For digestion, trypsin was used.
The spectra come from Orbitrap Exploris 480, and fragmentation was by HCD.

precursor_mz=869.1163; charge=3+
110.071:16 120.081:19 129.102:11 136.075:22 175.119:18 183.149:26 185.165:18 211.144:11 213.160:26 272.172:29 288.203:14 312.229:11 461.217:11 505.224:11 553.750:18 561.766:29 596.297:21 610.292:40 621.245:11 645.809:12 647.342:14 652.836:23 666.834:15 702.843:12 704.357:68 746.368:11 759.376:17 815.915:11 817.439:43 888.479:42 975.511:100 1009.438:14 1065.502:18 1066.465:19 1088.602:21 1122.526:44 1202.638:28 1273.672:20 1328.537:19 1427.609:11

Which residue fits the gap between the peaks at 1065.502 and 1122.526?
Gap 57.024: glycine (G), residue mass 57.021.

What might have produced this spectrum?
IPGLEHASMEGPIANLSALGTEELR
Probability: 99%

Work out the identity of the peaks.
* 175.119 = y1
* 288.203 = y2
* 704.357 = y6
* 817.439 = y7
* 888.479 = y8
* 975.511 = y9
* 1088.602 = y10
* 1202.638 = y11
* 1273.672 = y12
* 211.144 = b2
* 1065.502 = b10
* 1122.526 = b11
* 561.766 = b11(2+)
* 610.292 = b12(2+)
* 666.834 = b13(2+)
* 759.376 = b15(2+)
* 815.915 = b16(2+)
* 183.149 = a2
* 110.071 = imm. H